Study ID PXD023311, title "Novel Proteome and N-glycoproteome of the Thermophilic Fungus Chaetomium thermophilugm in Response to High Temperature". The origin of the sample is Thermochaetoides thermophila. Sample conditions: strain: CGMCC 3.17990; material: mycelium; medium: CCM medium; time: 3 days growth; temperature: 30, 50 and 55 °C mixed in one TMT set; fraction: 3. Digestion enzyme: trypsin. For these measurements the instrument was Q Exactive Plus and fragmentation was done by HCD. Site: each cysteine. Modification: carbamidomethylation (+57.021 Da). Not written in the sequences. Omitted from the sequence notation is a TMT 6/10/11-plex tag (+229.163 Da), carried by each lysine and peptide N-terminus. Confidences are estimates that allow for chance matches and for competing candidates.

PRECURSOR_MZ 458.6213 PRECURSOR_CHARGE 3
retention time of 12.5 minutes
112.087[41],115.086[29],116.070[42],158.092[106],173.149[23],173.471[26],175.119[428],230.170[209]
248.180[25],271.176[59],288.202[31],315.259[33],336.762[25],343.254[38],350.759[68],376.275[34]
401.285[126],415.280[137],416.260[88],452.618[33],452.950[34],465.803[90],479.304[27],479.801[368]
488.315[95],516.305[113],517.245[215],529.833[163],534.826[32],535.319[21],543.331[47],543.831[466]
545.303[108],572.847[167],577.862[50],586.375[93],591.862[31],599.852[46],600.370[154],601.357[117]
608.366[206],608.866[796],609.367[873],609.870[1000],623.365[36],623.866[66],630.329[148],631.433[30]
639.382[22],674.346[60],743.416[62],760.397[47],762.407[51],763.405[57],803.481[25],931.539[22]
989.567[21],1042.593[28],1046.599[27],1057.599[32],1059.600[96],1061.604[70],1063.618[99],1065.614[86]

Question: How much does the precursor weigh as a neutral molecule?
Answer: It comes to 1372.842 Da, via (m/z − 1.00728) × 3.

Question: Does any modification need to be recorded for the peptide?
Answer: No.

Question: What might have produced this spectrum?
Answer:
1) LKEEQLR [confident, 99%]

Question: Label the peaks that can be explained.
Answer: [(112.087, "imm R-NH3"), (158.092, "y1-NH3+"), (175.119, "y1+"), (230.170, "whole tag"), (271.176, "y2-NH3+"), (288.202, "y2+"), (315.259, "a1+"), (343.254, "b1+"), (350.759, "b2++"), (415.280, "b3++"), (416.260, "y3+"), (452.618, "prec-H2O+++"), (452.950, "prec-NH3+++"), (479.801, "b4++"), (516.305, "y6++"), (534.826, "b5-H2O++"), (535.319, "b5-NH3++"), (543.831, "b5++"), (545.303, "y4+"), (591.862, "b6-NH3++"), (600.370, "b6++"), (674.346, "y5+")]

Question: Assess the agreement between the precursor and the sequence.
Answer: The error is -1.7 ppm, given a calculated m/z of 458.6221.

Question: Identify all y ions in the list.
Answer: y1, y2, y3, y4, y5 and y6.

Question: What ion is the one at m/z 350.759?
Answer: The m/z 350.759 peak is b2++, meaning the first 2 residues (LK), charge 2+.